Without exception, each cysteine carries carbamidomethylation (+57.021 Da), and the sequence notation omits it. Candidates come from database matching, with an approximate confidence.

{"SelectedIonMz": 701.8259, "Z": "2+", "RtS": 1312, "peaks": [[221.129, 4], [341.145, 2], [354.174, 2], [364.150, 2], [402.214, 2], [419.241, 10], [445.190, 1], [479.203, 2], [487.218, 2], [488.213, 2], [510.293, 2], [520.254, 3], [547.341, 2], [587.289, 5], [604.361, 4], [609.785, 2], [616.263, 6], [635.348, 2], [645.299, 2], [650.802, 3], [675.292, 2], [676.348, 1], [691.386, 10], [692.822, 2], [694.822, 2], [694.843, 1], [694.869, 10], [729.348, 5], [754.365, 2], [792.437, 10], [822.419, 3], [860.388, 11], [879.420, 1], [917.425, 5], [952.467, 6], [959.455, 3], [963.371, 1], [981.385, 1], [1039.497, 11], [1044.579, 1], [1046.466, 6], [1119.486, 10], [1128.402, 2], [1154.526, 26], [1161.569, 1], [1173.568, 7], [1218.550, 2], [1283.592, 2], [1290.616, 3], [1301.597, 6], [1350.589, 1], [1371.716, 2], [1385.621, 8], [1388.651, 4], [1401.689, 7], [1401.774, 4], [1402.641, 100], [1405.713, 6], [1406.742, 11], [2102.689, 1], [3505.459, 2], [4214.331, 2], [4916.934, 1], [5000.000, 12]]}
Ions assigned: 419.241 y3; 547.341 y4; 604.361 y5; 691.386 y6; 792.437 y7; 952.467 y8; 1039.497 y9; 520.254 y9(2+); 1154.526 y10; 1301.597 y11; 364.150 b3; 402.214 y3-NH3; 1283.592 y11-H2O; 221.129 a2; 692.822 precursor-H2O(2+); 1402.641 precursor
Match: TFDSCTSGKPFR
How sure: confident, 99%
PTMs: only the fixed ones; Formula: C60H91N17O20S; Calculated monoisotopic mass: 1401.6347 Da; Bonds covered: 9 of 11; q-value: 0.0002; Precursor neutral mass: 1401.637 Da; Stretches of unproven order: P10-R12
Looks chimeric with: GQVCVMIHCGSR/2 at m/z 702.32, with 445.190 b4; 479.203 y4; 616.263 y5; 675.292 b6; 729.348 y6; 860.388 y7; 959.455 y8; 1119.486 y9; 1218.550 y10

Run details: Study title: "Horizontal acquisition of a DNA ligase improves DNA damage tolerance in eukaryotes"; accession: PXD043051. This one is from Adineta vaga. Experimental condition: material: whole animal soluble protein extract. Protein cleavage by trypsin. MS instrument: timsTOF Pro.